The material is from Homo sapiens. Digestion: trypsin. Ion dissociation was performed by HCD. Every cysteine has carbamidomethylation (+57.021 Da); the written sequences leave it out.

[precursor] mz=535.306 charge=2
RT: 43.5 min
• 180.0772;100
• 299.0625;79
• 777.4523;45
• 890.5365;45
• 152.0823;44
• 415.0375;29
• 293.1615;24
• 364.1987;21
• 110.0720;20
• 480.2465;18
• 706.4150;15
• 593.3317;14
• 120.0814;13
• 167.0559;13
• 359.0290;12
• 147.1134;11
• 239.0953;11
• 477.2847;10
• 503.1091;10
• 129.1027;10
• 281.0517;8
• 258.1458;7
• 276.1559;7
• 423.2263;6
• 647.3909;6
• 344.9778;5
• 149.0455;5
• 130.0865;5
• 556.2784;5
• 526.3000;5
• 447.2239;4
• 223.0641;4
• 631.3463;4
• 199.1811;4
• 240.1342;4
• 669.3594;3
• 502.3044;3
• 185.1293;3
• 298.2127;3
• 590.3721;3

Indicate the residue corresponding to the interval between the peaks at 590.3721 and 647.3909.
The residue matching the gap of 57.0188 is glycine (G), residue mass 57.0215.

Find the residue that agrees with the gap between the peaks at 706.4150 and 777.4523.
Difference 71.0373, in line with alanine (A) (residue mass 71.0371).

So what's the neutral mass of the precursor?
It comes to 1068.597 Da, via (m/z − 1.00728) × 2.

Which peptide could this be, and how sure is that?
(+42.01)-HIALLGFEK
ID confidence: secure
Next best: nothing close

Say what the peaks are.
110.0720 immonium H, 120.0814 immonium F, 129.1027 y1-H2O, 130.0865 y1-NH3, 147.1134 y1, 152.0823 a1, 180.0772 b1, 185.1293 IA internal, 258.1458 y2-H2O, 276.1559 y2, 293.1615 b2, 298.2127 IAL internal, 364.1987 b3, 423.2263 y3, 447.2239 LGFE internal, 477.2847 b4, 480.2465 y4, 526.3000 prec-H2O²⁺, 590.3721 b5, 593.3317 y5, 647.3909 b6, 706.4150 y6, 777.4523 y7, 890.5365 y8

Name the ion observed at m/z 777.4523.
m/z 777.4523 is identified as y7, representing the last 7 residues (ALLGFEK), charge 1+.